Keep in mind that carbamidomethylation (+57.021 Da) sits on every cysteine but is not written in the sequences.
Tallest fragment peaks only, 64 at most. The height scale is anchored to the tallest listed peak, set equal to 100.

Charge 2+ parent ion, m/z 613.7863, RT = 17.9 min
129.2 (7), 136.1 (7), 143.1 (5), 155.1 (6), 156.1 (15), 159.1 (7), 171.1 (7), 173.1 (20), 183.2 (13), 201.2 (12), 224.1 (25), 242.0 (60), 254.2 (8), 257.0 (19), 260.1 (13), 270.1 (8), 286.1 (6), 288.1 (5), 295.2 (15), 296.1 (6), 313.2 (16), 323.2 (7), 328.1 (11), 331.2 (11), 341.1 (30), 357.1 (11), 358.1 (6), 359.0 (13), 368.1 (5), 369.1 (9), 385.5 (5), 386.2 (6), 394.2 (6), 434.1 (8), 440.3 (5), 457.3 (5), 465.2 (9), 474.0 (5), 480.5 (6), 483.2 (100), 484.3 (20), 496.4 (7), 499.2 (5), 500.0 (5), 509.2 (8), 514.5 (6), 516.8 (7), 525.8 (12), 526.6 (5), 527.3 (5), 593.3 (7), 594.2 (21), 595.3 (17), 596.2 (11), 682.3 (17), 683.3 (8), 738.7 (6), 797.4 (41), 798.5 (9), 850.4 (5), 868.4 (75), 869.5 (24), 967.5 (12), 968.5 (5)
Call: ASTVADAQPETH
Confidence: 0.99
Lower-ranked matches: n/a
PTMs: none | Molecular formula: C50H79N15O21 | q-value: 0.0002 | Observed mass: 1225.558 Da
Annotation: 156.1 [y1+], 159.1 [b2+], 242.0 [b3-H2O+], 257.0 [y2+], 260.1 [b3+], 331.2 [a4+], 341.1 [b4-H2O+], 359.0 [b4+], 368.1 [y3-H2O+], 369.1 [y3-NH3+], 386.2 [y3+], 465.2 [y4-H2O+], 483.2 [y4+], 484.3 [y4+ 13C], 525.8 [y10-H2O++], 527.3 [b6-H2O+], 593.3 [y5-H2O+], 594.2 [y5-NH3+], 682.3 [y6+], 683.3 [y6+ 13C], 797.4 [y7+], 798.5 [y7+ 13C], 850.4 [y8-H2O+], 868.4 [y8+], 869.5 [y8+ 13C], 967.5 [y9+], 968.5 [y9+ 13C]

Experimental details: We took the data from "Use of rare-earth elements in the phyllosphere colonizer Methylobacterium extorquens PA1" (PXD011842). The specimen is from Methylorubrum extorquens PA1. Sample conditions: strain: PA1; material: bacterial cells. Protease for the digest: trypsin. Instrument used: Orbitrap Fusion. Fragmentation used: HCD. Fragment masses are of low resolution, good to about 0.5 m/z.